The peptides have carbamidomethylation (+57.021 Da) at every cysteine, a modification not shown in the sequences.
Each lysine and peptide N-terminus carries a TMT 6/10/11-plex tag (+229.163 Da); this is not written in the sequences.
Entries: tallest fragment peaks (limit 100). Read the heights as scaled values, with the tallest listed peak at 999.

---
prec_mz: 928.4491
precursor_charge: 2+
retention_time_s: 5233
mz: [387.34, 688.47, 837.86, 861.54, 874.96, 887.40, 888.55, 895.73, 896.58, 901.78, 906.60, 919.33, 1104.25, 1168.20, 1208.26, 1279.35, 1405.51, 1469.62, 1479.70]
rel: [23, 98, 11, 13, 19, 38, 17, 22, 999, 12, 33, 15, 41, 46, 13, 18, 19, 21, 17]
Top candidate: M[Oxidation]SLASCGTDWDIVR [probable]
PTMs: oxidation on M1
Chemical formula: C75[13C]4H127N20[15N]O26S2
Calculated monoisotopic mass: 1854.8807 Da
Explained intensity: 16%
Bond coverage: 2 of 13
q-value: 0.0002
Neutral mass: 1854.884 Da
Order taken from the database: M1-D9, W10-D11, I12-R14
Assigned peaks: y3 (387.34), y5 (688.47), y7-NH3 (887.40), y7-NH3 iso1 (888.55), y9-NH3 (1104.25), b11 (1469.62)

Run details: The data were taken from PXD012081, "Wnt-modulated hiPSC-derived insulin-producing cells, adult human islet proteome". Taxon: Homo sapiens. Sample conditions: run type: fraction series; material: hiPSC-derived pancreatic endocrine cells and adult pancreatic islets (mixed in TMT pool); extract: basic pH reversed-phase peptide fraction. Proteins were digested with trypsin. The peptide ions were fragmented by CID; the mass spectrometer was Orbitrap Fusion. Expect fragment mass errors of up to 0.5 m/z.